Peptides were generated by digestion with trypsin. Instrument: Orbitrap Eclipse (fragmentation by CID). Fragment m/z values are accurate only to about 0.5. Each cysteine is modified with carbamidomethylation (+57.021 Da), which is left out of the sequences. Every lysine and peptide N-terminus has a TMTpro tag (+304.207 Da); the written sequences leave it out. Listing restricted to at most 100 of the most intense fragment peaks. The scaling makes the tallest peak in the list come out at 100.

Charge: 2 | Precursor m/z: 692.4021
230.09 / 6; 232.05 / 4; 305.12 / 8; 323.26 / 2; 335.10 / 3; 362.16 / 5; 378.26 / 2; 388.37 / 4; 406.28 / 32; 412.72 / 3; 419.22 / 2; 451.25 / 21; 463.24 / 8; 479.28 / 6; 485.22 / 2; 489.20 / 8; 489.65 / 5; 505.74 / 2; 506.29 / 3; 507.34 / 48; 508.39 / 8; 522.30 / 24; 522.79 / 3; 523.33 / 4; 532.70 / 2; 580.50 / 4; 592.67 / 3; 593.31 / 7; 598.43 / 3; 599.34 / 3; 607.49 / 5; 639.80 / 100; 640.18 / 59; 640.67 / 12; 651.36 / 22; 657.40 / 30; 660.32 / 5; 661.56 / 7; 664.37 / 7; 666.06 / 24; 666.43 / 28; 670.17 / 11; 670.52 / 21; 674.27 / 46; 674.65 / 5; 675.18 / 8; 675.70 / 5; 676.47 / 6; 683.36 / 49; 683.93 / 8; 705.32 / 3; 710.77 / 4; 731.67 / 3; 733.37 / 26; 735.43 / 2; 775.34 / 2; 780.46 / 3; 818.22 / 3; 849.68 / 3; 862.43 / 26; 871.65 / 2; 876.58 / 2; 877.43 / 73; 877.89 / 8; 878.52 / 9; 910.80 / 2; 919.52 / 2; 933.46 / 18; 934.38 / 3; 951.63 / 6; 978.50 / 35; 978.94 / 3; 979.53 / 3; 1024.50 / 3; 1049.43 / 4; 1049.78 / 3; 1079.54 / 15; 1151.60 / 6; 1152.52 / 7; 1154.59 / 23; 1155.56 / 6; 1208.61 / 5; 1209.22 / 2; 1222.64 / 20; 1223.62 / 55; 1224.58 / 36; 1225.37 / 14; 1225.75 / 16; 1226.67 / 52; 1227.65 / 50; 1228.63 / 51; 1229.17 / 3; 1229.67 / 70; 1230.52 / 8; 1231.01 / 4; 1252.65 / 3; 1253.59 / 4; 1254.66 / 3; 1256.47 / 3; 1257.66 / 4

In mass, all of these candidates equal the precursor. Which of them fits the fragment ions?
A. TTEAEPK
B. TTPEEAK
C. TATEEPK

The peptide is TTPEEAK (B). Matched b and y ions: 7 for A, 12 for B and 5 for C.

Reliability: confident, 99%
Ion assignments:
| m/z | ion |
|---|---|
| 378.26 | a(1) |
| 406.28 | b(1) |
| 451.25 | y(1) |
| 479.28 | a(2) |
| 489.20 | b(2)-H2O |
| 507.34 | b(2) |
| 508.39 | b(2) iso1 |
| 522.30 | y(2) |
| 651.36 | y(3) |
| 683.36 | precursor-H2O++ |
| 733.37 | b(4) |
| 780.46 | y(4) |
| 862.43 | b(5) |
| 877.43 | y(5) |
| 933.46 | b(6) |
| 934.38 | b(6) iso1 |
| 978.50 | y(6) |